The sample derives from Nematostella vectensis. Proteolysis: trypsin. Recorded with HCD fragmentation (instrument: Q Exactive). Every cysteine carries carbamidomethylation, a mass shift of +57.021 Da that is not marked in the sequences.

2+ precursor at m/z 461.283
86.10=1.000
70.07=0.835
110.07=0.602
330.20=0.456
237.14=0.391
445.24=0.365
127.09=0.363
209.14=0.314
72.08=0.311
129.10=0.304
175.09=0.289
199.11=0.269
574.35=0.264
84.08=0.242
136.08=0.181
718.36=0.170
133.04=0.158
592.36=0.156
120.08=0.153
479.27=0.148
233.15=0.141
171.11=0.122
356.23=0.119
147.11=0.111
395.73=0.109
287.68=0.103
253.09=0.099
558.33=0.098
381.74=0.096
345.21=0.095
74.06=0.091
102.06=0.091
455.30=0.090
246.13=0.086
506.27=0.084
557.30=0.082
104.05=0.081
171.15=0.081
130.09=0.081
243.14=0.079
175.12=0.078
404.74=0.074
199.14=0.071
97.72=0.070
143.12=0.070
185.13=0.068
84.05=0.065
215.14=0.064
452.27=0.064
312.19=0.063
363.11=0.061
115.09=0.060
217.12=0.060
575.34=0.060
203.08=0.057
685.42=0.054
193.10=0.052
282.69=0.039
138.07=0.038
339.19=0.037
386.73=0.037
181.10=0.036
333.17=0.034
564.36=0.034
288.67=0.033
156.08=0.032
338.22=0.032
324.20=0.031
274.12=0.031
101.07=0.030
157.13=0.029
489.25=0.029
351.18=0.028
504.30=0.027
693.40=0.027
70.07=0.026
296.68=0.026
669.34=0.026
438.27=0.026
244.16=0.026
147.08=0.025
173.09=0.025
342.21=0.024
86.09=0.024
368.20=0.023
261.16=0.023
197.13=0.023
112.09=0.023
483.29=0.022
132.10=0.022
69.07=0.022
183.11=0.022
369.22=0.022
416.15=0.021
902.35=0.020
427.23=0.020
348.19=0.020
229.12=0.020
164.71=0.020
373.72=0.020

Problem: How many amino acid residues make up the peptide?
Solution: Residues: 8.

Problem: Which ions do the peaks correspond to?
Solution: imm P 70.07; imm V 72.08; imm T 74.06; imm K-NH3 84.08; imm L/I 86.10; imm H 110.07; y1 132.10; int PT-CO 171.11; int PT-H2O 181.10; int PT 199.11; a2 209.14; y2-H2O 215.14; y2 233.15; b2 237.14; int NK 243.14; b5-H2O 2+ 287.68; b5 2+ 296.68; y3-H2O 312.19; y3 330.20; b3-H2O 333.17; int VNK 342.21; b6 2+ 345.21; b3 351.18; int NKI 356.23; b7-H2O 2+ 386.73; b7 2+ 395.73; parent-H2O 2+ 452.27; int VNKI 455.30; b4 479.27; a5 564.36; b5-H2O 574.35; b5 592.36; y6 685.42

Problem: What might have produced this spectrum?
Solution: HVNKIPTI 95%

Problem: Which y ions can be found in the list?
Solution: y1, y2, y3 and y6.